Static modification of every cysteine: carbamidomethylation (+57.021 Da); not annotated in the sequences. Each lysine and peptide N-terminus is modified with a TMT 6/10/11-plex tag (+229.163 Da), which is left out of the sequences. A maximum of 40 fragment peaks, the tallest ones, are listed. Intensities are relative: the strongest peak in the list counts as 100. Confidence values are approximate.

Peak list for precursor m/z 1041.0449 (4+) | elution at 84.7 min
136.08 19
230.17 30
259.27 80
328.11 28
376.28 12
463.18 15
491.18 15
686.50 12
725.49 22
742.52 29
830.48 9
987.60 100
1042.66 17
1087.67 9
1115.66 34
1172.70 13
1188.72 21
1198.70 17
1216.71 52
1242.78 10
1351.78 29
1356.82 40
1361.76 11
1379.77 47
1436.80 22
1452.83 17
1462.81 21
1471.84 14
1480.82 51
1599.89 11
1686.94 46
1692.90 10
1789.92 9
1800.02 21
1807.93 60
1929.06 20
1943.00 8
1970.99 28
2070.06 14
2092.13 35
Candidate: VKWDQTYTPDDYVYEISQDNSLSNVPLRK (high)
Modifications: only the fixed ones
Elemental formula: C179[13C]12H293N42[15N]3O58
Theoretical neutral mass: 4160.1675 Da
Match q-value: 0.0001
Protein: D-alanyl-D-alanine carboxypeptidase DacA (dacA, P08750)
Protein's organism: Bacillus subtilis
Stretches of unproven order: V1-K2, W3-D4, P9-D10, S21-L22, S23-V25, P26-R28
Fragment ions: 136.08 -> immonium Y, 230.17 -> intact tag, 328.11 -> int. PDD, 376.28 -> y1, 491.18 -> int. PDDY, 686.50 -> b2, 725.49 -> y4-NH3, 742.52 -> y4, 987.60 -> b4, 1042.66 -> y7, 1087.67 -> a5, 1115.66 -> b5, 1188.72 -> a6, 1198.70 -> b6-H2O, 1216.71 -> b6, 1242.78 -> y9, 1351.78 -> a7, 1356.82 -> y10, 1361.76 -> b7-H2O, 1379.77 -> b7, 1452.83 -> a8, 1462.81 -> b8-H2O, 1471.84 -> y11, 1480.82 -> b8, 1599.89 -> y12, 1686.94 -> y13, 1692.90 -> b10, 1789.92 -> b11-H2O, 1800.02 -> y14, 1807.93 -> b11, 1929.06 -> y15, 1943.00 -> a12, 1970.99 -> b12, 2070.06 -> b13, 2092.13 -> y16

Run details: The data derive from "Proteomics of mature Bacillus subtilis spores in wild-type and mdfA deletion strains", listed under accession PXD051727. Sample species: Bacillus subtilis PY79. Conditions of this sample: strain: PY79; material: mature spores; extract: high pH reversed-phase peptide fraction; fraction: 5. Digestion of the proteins employed trypsin. These spectra were measured on Orbitrap Fusion.